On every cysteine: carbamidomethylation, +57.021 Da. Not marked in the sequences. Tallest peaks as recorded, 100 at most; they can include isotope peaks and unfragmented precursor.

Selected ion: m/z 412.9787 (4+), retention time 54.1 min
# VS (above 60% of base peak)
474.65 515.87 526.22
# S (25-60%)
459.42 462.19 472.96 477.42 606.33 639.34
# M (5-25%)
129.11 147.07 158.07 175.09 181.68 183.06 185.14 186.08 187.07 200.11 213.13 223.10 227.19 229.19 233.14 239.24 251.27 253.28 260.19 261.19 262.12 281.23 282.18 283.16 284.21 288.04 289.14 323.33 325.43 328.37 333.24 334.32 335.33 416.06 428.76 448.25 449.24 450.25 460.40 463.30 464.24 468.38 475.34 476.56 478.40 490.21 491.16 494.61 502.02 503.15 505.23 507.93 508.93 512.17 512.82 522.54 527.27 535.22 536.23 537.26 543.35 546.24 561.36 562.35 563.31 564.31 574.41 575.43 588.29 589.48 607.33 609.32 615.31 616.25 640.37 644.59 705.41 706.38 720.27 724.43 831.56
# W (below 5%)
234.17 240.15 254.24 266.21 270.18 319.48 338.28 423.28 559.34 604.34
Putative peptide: NLHHMVVIVEDSKK - near certain, 99%
PTMs: none | Theoretical neutral mass: 1647.8767 Da | Precursor mass error: +5.5 ppm | Share of listed intensity explained: 28% | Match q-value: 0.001 | Protein: diphosphomevalonate decarboxylase (B9G79_10745, A0A1Z3N960) | Protein positions: 177-190 | Order taken from the database: N1-L2, S12-K13
Identified fragments:
147.07,y1
181.68,y3^2
200.11,a2
239.24,y4^2
459.42,y8^2
472.96,b8^2
474.65,y12^3
477.42,y4
508.93,y9^2
522.54,b9^2
574.41,y10^2
588.29,y5-18
606.33,y5
607.33,y5 iso1
615.31,b5-18
644.59,b11^2
705.41,y6
706.38,y6 iso1
831.56,b7

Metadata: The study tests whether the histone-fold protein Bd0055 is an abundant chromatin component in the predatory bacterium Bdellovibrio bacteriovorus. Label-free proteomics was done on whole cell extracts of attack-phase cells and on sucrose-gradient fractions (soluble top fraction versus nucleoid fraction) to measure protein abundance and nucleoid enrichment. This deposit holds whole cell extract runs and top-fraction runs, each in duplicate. The sample: organism: Bdellovibrio bacteriovorus; material: cells; extract: sucrose gradient top fraction (soluble cytosolic proteins); method: LTQ Orbitrap Velos, CID, 120 min stepped gradient. Digestion protease: trypsin. Fragmentation technique: CID. Fragment tolerance: 0.5 m/z.